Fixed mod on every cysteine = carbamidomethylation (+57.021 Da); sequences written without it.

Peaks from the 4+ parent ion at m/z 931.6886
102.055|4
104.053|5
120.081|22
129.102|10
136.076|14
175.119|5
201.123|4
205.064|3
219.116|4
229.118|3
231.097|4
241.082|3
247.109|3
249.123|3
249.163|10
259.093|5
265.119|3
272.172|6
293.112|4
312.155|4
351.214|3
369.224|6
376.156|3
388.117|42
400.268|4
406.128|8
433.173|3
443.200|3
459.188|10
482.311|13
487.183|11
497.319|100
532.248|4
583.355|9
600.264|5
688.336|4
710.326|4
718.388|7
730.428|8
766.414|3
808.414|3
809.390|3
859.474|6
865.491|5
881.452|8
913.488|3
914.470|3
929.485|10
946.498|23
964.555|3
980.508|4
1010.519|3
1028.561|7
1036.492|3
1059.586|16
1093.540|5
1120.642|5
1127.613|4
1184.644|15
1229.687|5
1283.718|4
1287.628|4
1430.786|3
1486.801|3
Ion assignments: 400.268 (y3 +PRK), 497.319 (y4 +P), 249.163 (y4^2), 929.485 (y8), 1028.561 (y9 +V), 1127.613 (y10 +V), 1184.644 (y11 +G), 1283.718 (y12 +V), 1430.786 (y13 +F), 766.414 (y14^2 +T), 1010.519 (y18^2), 259.093 (b2 +EE), 406.128 (b3 +M(ox)), 129.102 (y1-H2O), 865.491 (y8-CH4SO), 964.555 (y9-CH4SO), 1120.642 (y11-CH4SO), 241.082 (b2-H2O), 388.117 (b3-H2O), 487.183 (b4-H2O), 600.264 (b5-H2O), 102.055 (a1), 231.097 (a2), 201.123 (int(LD-CO)), 205.064 (int(GM(ox))), 219.116 (int(M(ox)V-CO)), 229.118 (int(LD)), 247.109 (int(M(ox)V)), 249.123 (int(TF)), 265.119 (int(EY-CO)), 293.112 (int(EY)), 351.214 (int(PPR)), 376.156 (int(EM(ox)V)), 433.173 (int(GM(ox)LD)), 104.053 (imm. M), 120.081 (imm. F), 136.076 (imm. Y)
Proposed sequence: EEM(ox)VLDDSAKFMEYEMDLTFVGVVGM(ox)LDPPRK (fairly high, 90%)
Modified residues: oxidation on M3 and oxidation on M26
Chemical formula: C163H255N37O54S4
Error: +0.7 ppm
Observed mass: 3722.725 Da
Order not fixed by the main ion series: V4-Y14, E15-L18, G25-D28, P30-K32

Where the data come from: Species: Mus musculus. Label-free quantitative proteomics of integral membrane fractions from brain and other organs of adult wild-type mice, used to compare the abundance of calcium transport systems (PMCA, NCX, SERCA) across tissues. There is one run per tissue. Sample details: genotype: wild type; material: skeletal muscle; extract: integral membrane fraction (carbonate-extracted); time: adult. Digested with trypsin.